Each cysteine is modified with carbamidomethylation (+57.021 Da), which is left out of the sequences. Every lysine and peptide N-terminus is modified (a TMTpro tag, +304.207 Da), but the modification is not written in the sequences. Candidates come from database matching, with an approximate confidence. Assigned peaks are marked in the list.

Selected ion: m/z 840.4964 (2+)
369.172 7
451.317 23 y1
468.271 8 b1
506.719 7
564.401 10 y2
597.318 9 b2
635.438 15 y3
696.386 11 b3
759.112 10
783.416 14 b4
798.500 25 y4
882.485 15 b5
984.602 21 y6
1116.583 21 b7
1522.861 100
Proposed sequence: YEVSVYALK [confident]
Monoisotopic mass: 1678.9791 Da
Cleavages seen: 8 of 8
Source protein: Fibronectin (FN1, P02751)
Protein positions: 1879-1887
Species: Homo sapiens

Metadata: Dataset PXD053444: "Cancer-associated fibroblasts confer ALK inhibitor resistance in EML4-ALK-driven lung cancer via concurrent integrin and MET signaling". Species: Homo sapiens. Sample details: run type: fraction series; extract: whole proteome (no phospho-enrichment); tmt channels: vehicle (DMSO) or ALK inhibitor (AL1), monoculture or coculture with fibroblasts, 4 replicates each; fraction: 19. Digest: trypsin. The instrument in this experiment was Q Exactive.